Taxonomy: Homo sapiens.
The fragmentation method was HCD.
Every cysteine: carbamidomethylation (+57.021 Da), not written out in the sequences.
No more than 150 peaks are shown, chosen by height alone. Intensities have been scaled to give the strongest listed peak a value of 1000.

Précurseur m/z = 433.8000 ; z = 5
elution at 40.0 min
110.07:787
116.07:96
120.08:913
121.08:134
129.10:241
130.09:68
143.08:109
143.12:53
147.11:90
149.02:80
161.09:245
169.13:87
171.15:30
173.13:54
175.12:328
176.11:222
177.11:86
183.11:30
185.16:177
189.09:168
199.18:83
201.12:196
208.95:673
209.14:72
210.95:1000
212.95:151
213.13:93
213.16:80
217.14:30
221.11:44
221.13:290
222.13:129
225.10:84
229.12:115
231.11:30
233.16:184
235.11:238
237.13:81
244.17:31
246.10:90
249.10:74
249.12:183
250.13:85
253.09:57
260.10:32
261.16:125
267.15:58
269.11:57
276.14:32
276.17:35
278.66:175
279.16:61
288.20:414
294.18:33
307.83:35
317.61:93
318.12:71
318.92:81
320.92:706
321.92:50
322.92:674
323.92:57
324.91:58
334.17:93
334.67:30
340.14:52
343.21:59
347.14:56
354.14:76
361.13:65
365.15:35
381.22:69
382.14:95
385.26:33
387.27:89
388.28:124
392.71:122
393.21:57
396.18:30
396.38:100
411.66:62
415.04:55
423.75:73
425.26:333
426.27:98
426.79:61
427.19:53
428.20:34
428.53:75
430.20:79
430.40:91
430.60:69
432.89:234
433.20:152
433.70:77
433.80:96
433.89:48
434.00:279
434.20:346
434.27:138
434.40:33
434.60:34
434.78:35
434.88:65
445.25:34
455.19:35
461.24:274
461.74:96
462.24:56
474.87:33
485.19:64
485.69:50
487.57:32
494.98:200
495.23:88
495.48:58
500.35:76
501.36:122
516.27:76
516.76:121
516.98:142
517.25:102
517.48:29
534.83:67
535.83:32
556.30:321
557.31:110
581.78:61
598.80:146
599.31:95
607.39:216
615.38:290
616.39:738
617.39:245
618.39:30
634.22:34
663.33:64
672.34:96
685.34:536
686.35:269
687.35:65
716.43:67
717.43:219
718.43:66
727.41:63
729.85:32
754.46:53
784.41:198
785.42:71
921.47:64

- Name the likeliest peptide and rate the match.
  TSHEDHDFFQHVEMHLR (confidence 99%)

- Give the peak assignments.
  - 110.07: H immonium
- 120.08: F immonium
- 121.08: F immonium isotope
- 161.09: a2
- 175.12: y1
- 189.09: b2
- 213.13: y3^2+
- 229.12: y5^3+
- 278.66: y4^2+
- 279.16: y4^2+ isotope
- 288.20: y2
- 307.83: y7^3+
- 334.17: y5-H2O^2+
- 334.67: y5-H2O^2+ isotope
- 354.14: b6^2+
- 382.14: internal-HED
- 392.71: y6^2+
- 393.21: y6^2+ isotope
- 396.18: y15^5+
- 411.66: b7^2+
- 425.26: y3
- 426.27: y3 isotope
- 427.19: a4
- 430.20: prec-H2O^5+
- 430.40: prec-NH3^5+
- 430.60: prec-NH3^5+ isotope
- 433.80: prec^5+
- 455.19: b4
- 461.24: y7^2+
- 461.74: y7^2+ isotope
- 462.24: y7^2+ 2nd isotope
- 485.19: b8^2+
- 485.69: b8^2+ isotope
- 516.27: y8-H2O^2+
- 516.76: y8-NH3^2+
- 556.30: y4
- 557.31: y4 isotope
- 598.80: y9^2+
- 599.31: y9^2+ isotope
- 663.33: y10-H2O^2+
- 672.34: y10^2+
- 685.34: y5
- 686.35: y5 isotope
- 687.35: y5 2nd isotope
- 729.85: y11^2+
- 784.41: y6
- 785.42: y6 isotope
- 921.47: y7